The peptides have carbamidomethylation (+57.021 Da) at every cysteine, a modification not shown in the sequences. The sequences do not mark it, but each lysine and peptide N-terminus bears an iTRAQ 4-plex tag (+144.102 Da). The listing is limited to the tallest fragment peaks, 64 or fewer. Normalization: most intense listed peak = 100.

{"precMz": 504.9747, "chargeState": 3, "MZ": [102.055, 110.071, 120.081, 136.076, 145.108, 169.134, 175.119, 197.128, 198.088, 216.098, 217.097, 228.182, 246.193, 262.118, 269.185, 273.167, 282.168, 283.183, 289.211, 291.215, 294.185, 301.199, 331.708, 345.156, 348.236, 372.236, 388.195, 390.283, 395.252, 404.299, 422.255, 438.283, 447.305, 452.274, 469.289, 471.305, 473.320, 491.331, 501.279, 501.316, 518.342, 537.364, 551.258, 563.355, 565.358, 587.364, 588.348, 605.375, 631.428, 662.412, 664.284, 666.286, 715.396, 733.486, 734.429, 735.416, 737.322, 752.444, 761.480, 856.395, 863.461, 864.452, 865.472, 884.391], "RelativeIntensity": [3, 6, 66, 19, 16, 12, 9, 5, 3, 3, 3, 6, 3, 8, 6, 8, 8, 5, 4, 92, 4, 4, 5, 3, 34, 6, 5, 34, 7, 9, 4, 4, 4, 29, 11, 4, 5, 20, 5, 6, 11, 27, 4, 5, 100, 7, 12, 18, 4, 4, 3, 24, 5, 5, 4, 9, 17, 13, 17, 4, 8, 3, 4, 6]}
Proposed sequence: HLGLPVFNTVK - high
Mods: only the fixed ones
Monoisotopic mass: 1511.9068 Da
Mass error: -3.0 ppm
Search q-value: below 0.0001
Protein's organism: Mus musculus
Neutral mass: 1511.902 Da
Peaks accounted for:
- y1, 291.22
- y2, 390.28
- y3, 491.33
- y4, 605.38
- y5, 752.44
- b1, 282.17
- b2, 395.25
- b3, 452.27
- b4, 565.36
- b4++, 283.18
- b5, 662.41
- b5++, 331.71
- b6, 761.48
- y3-H2O, 473.32
- y4-H2O, 587.36
- y4-NH3, 588.35
- y4-H2O++, 294.19
- y5-H2O, 734.43
- y5-NH3, 735.42
- b6-H2O++, 372.24
- a4, 537.36
- a6, 733.49
- PV-CO internal, 169.13
- PV internal, 197.13
- NT-H2O internal, 198.09
- NT internal, 216.10
- FN internal, 262.12
- Imm-H, 110.07
- Imm-F, 120.08
- cleaved tag, 145.11

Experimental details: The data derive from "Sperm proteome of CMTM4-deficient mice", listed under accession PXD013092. The sample originates from Mus musculus. Sample conditions: material: sperm; itraq mix: Cmtm4 knockout and wild type. Digest: trypsin. The data come from Q Exactive.